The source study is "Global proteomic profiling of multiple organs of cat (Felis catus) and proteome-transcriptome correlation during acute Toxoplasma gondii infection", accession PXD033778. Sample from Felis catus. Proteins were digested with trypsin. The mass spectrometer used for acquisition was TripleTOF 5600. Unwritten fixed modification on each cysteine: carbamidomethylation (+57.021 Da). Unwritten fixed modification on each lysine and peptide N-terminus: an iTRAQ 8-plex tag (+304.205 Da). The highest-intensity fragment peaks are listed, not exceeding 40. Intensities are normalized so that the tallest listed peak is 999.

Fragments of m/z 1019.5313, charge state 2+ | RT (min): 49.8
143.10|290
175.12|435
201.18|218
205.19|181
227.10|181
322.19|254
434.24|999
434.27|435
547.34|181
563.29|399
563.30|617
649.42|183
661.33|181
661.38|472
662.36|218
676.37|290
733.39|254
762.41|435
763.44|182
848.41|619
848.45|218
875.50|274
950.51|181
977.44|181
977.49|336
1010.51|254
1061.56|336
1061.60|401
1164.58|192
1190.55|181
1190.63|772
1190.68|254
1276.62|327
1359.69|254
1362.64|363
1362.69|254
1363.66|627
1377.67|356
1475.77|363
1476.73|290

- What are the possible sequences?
  1) EELGDEWLTPELFR | 0.99

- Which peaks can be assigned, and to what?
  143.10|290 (n/a)
175.12|435 (y1)
201.18|218 (n/a)
205.19|181 (n/a)
227.10|181 (PE internal)
322.19|254 (n/a)
434.24|999 (n/a)
434.27|435 (n/a)
547.34|181 (n/a)
563.29|399 (n/a)
563.30|617 (b2)
649.42|183 (n/a)
661.33|181 (n/a)
661.38|472 (y5)
662.36|218 (n/a)
676.37|290 (n/a)
733.39|254 (b4)
762.41|435 (y6)
763.44|182 (n/a)
848.41|619 (b5)
848.45|218 (n/a)
875.50|274 (y7)
950.51|181 (n/a)
977.44|181 (n/a)
977.49|336 (b6)
1010.51|254 (p-H2O++)
1061.56|336 (n/a)
1061.60|401 (n/a)
1164.58|192 (n/a)
1190.55|181 (n/a)
1190.63|772 (y9)
1190.68|254 (n/a)
1276.62|327 (b8)
1359.69|254 (b9-H2O)
1362.64|363 (n/a)
1362.69|254 (y11)
1363.66|627 (n/a)
1377.67|356 (b9)
1475.77|363 (y12)
1476.73|290 (n/a)

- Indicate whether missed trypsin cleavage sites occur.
  No, none.

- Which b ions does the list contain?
  b2, b4, b5, b6, b8 and b9.

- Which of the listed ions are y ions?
  y1, y5, y6, y7, y9, y11 and y12.

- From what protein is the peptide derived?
  deoxyribose-phosphate aldolase (DERA, A0ABI7Z4I7), residues 360 to 373.